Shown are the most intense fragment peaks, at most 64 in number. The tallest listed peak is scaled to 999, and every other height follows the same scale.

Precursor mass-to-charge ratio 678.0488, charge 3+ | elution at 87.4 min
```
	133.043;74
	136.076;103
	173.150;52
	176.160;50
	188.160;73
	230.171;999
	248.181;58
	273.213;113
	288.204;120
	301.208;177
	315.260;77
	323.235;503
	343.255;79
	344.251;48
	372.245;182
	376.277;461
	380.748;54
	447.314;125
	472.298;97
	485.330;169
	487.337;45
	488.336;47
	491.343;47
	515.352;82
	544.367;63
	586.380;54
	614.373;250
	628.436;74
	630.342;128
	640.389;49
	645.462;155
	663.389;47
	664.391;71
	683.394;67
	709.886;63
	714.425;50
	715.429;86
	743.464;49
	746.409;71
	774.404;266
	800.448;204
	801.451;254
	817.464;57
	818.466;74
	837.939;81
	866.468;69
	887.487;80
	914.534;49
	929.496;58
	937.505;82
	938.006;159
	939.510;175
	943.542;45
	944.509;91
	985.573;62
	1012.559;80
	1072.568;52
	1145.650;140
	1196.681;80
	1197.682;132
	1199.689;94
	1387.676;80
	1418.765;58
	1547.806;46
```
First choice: (tmt)-AALEC(cam)LGQAEDLRK(tmt) (confident)
Mods: a TMT 6/10/11-plex tag on the N-terminus, carbamidomethylation on C5 and a TMT 6/10/11-plex tag on K14
Formula: C81[13C]8H152N22[15N]2O27S
Calculated mass: 2031.1189 Da
Precursor mass error: +2.8 ppm
Explained intensity: 59%
Bond coverage: 11 of 13
Observed mass: 2031.125 Da
Labelled peaks: 230.171 tag ion; 323.235 y(3)++; 376.277 y(1); 774.404 b(5); 614.373 b(4); 372.245 b(2); 301.208 b(1); 485.330 b(3); 645.462 y(3); 1145.650 y(8); 273.213 a(1); 944.509 b(7); 515.352 y(2)-NH3; 887.487 b(6); 1387.676 b(11); 628.436 y(3)-NH3; 133.043 C(cam) immonium; 746.409 a(5); 866.468 y(13)++; 709.886 y(10)++; 1418.765 y(10); 586.380 a(4); 380.748 y(4)++; 1072.568 b(8); 743.464 y(4)-NH3; 344.251 a(2); 1547.806 y(11); 943.542 y(6)-NH3
Likely also present: (tmt)-GAGTGGLGLAVEGPSEAK(tmt), 3+, precursor 677.05. Ions: 447.314 y(2); 630.342 b(6); 663.389 y(4); 800.448 b(8); 817.464 y(6)

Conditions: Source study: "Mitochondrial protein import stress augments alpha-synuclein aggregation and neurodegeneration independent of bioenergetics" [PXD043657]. Biological source: Mus musculus. Sample details: material: spinal cord, Triton X-100 insoluble fraction; extract: 0.5% Triton X-100 insoluble fraction. The peptides result from digestion with trypsin. Instrument | Orbitrap Fusion Lumos.